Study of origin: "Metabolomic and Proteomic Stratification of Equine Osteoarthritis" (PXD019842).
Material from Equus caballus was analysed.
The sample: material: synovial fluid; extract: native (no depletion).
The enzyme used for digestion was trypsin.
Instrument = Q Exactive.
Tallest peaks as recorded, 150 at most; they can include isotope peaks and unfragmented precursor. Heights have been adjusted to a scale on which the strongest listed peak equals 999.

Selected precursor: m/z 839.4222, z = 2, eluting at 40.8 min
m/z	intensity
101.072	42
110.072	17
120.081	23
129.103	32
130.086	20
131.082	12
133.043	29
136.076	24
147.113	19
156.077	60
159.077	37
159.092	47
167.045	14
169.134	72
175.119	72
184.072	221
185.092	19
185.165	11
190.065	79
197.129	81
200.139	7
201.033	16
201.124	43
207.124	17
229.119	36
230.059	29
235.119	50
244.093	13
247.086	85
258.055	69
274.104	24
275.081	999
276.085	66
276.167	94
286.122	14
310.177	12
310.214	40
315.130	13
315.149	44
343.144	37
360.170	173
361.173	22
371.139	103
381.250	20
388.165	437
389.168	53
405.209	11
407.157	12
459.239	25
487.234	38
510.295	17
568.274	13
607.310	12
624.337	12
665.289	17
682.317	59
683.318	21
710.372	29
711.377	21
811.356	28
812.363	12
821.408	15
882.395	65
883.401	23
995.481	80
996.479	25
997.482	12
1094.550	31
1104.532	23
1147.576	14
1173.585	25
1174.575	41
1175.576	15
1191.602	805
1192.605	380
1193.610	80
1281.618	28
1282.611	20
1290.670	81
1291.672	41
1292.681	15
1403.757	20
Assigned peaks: {"175.119": "y1", "276.167": "y2", "405.209": "y3", "568.274": "y4", "682.317": "y5", "811.356": "y6", "882.395": "y7", "995.481": "y8", "1094.550": "y9", "1191.602": "y10", "1290.670": "y11", "1403.757": "y12", "275.081": "b2", "388.165": "b3", "487.234": "b4", "665.289": "y5-NH3", "1173.585": "y10-H2O", "1174.575": "y10-NH3", "190.065": "a1", "247.086": "a2", "360.170": "a3", "459.239": "a4", "169.134": "internal VP-CO", "197.129": "internal VP", "244.093": "internal EN", "310.214": "internal LVP", "315.130": "internal AEN", "381.250": "internal PVLA", "407.157": "internal ENY", "510.295": "internal PVLAE", "624.337": "internal PVLAEN", "133.043": "Imm-C(cam)", "136.076": "Imm-Y", "276.085": "b2 isotope", "361.173": "a3 isotope", "389.168": "b3 isotope", "683.318": "y5 isotope", "812.363": "y6 isotope", "883.401": "y7 isotope", "996.479": "y8 isotope", "997.482": "y8 2nd isotope", "1175.576": "y10-NH3 isotope", "1192.605": "y10 isotope", "1193.610": "y10 2nd isotope", "1291.672": "y11 isotope", "1292.681": "y11 2nd isotope"}
Match: (cam)-C(cam)GLVPVLAENYETR
Chance of being right: 75%
Close rivals: anything else, 25%
Neutral mass: 1676.830 Da